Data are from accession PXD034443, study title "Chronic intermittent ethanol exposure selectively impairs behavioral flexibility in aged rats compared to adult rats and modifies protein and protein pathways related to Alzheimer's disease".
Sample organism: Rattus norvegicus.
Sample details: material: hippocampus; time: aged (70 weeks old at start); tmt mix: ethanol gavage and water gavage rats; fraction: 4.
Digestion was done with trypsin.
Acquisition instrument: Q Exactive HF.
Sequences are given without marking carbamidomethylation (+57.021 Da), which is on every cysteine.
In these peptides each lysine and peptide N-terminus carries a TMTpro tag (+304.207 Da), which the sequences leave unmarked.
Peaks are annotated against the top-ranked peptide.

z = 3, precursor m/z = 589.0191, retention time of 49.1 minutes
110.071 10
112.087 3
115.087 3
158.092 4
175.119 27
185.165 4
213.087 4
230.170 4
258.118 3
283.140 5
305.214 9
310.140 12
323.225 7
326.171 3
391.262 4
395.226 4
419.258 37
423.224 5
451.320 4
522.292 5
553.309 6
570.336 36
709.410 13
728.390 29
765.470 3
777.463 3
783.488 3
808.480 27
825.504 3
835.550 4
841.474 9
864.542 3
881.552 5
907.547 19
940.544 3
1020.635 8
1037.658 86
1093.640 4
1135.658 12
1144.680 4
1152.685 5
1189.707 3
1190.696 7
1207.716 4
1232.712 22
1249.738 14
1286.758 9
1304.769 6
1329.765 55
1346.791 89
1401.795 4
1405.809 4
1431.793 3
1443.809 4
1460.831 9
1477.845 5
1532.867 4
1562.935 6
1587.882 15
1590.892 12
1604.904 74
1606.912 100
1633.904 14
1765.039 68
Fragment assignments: y1 +R = 175.119, y5 = 570.336, y7 +VR = 825.504, y9 +IV = 1037.658, y10 +D = 1152.685, y11 +P = 1249.738, y12 +P = 1346.791, b1 +N = 419.258, b4 +PPD = 728.390, b5 +I = 841.474, b6 +V = 940.544, b11 = 1477.845, y1-NH3 = 158.092, y5-NH3 = 553.309, y6-NH3 = 709.410, y7-NH3 = 808.480, y8-NH3 = 907.547, y9-NH3 = 1020.635, y10-NH3 = 1135.658, y11-NH3 = 1232.712, y12-NH3 = 1329.765, b11-NH3 = 1460.831, a1 = 391.262, precursor = 1765.039, internal-PD = 213.087, internal-PGQ = 283.140, internal-PPD = 310.140, internal-PDI = 326.171, internal-PPDI = 423.224, internal-PPDIV = 522.292, Imm-R-NH3 = 112.087, whole tag = 305.214
Peptide matches: {"NPPDIVVRPGQIR": "high"}
PTMs: only the fixed ones
Elemental formula: C72[13C]7H134N22[15N]2O21
Monoisotopic mass: 1764.0331 Da
Precursor error: +1.3 ppm
Cleavages seen: 9 of 12
Residues whose order the peaks leave open: V7-R8, P9-Q11